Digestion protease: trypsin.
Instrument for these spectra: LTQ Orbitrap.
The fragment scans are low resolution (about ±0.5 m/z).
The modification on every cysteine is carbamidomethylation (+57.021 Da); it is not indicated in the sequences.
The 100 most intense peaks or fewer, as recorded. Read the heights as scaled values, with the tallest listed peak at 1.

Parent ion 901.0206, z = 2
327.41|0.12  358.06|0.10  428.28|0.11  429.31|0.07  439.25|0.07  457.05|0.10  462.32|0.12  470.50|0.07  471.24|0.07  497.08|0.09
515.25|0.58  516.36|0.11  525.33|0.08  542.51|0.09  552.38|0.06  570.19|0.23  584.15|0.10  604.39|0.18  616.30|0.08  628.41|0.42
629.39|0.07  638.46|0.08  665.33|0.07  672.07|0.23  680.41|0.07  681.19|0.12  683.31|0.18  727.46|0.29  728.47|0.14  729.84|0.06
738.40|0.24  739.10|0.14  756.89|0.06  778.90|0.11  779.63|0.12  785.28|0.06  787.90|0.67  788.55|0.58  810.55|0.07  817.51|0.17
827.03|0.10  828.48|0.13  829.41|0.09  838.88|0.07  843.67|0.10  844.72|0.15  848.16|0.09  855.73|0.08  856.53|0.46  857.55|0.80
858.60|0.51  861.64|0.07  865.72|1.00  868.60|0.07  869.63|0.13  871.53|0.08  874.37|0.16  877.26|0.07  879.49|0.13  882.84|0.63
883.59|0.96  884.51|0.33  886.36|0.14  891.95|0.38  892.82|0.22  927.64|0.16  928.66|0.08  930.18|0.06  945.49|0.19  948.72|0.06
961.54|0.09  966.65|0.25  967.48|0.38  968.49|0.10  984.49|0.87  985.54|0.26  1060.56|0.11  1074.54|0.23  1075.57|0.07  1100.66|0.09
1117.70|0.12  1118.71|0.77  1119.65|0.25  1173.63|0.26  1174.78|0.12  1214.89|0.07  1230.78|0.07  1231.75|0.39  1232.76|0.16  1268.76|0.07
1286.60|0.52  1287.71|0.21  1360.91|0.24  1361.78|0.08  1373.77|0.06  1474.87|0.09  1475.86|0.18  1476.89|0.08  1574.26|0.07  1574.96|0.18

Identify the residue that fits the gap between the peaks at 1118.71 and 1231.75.
For a gap of 113.04, the match is leucine or isoleucine (L/I), with residue mass 113.08.

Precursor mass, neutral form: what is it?
1800.027 Da, from (m/z − 1.00728) × 2.

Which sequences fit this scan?
IIVDELK[Label:13C(6)]QEVISTSSK[Label:13C(6)], probability 99%

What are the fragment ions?
428.28: y4, 515.25: y5, 516.36: y5 13C, 552.38: b5-H2O, 570.19: b5, 616.30: y11++, 628.41: y6, 629.39: y6 13C, 665.33: b6-H2O, 681.19: y12++, 683.31: b6, 727.46: y7, 728.47: y7 13C, 738.40: y13++ or b13++, 787.90: y14++, 817.51: b7, 844.72: y15++, 856.53: y8, 891.95: precursor-H2O++, 927.64: b8-H2O, 945.49: b8, 967.48: y9-NH3, 968.49: y9-NH3 13C, 984.49: y9, 985.54: y9 13C, 1074.54: b9, 1075.57: b9 13C, 1100.66: y10-H2O, 1118.71: y10, 1119.65: y10 13C, 1173.63: b10, 1174.78: b10 13C, 1231.75: y11, 1232.76: y11 13C, 1268.76: b11-H2O, 1360.91: y12, 1361.78: y12 13C, 1373.77: b12, 1474.87: b13, 1475.86: y13, 1476.89: y13 13C, 1574.96: y14

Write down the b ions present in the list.
b5, b6, b7, b8, b9, b10, b12 and b13.

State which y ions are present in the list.
y4, y5, y6, y7, y8, y9, y10, y11, y12, y13, y14 and y15.

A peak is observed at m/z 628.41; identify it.
m/z 628.41: y6, the last 6 residues (ISTSSK), charge 1+.

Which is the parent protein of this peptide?
Small ribosomal subunit protein RACK1 (Rack1, P68040), residues 265 to 280.